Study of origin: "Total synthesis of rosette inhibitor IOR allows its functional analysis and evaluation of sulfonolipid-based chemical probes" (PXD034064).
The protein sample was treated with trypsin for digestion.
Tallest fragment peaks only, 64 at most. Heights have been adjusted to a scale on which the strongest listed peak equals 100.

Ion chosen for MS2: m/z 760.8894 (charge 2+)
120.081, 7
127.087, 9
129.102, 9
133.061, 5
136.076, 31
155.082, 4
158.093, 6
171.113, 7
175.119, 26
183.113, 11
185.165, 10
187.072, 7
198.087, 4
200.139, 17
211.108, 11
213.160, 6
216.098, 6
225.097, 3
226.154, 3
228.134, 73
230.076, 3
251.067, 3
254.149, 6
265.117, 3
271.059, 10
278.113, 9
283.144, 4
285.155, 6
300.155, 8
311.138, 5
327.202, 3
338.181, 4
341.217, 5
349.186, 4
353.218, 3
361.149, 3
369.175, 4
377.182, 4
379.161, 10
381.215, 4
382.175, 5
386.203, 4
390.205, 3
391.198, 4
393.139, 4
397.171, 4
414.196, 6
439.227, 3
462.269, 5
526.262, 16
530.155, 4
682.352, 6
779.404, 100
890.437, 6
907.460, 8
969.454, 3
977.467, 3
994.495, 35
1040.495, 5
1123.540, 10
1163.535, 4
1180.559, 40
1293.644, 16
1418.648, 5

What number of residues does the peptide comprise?
Residue count: 14.

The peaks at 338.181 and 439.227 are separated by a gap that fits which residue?
That is a gap of 101.046, so it matches threonine (T) (residue mass 101.048).

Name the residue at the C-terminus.
Arginine, symbol R.

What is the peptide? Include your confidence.
INLGESQPGVSTYR
Estimated probability: 0.99
Also possible: nothing close

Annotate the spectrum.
{"175.119": "y1", "338.181": "y2", "439.227": "y3", "526.262": "y4", "682.352": "y6", "779.404": "y7", "390.205": "y7++", "907.460": "y8", "994.495": "y9", "1123.540": "y10", "1180.559": "y11", "1293.644": "y12", "228.134": "b2", "341.217": "b3", "158.093": "y1-NH3", "890.437": "y8-NH3", "977.467": "y9-NH3", "1163.535": "y11-NH3", "211.108": "b2-NH3", "381.215": "b4-NH3", "200.139": "a2", "127.087": "internal PG-CO", "155.082": "internal PG", "171.113": "internal LG", "187.072": "internal GE", "198.087": "internal SQ-H2O", "216.098": "internal SQ", "254.149": "internal PGV", "265.117": "internal TY", "285.155": "internal NLG", "300.155": "internal LGE", "414.196": "internal NLGE", "136.076": "Y immonium"}

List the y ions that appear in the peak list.
y1, y2, y3, y4, y6, y7, y8, y9, y10, y11 and y12.

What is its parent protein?
Plus3 domain-containing protein (PTSG_02413, F2U248, Salpingoeca rosetta), residues 226 to 239.

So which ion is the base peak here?
m/z: 779.404 | Ion: y7 | Description: the last 7 residues (PGVSTYR), charge 1+

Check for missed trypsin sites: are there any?
Count: 0.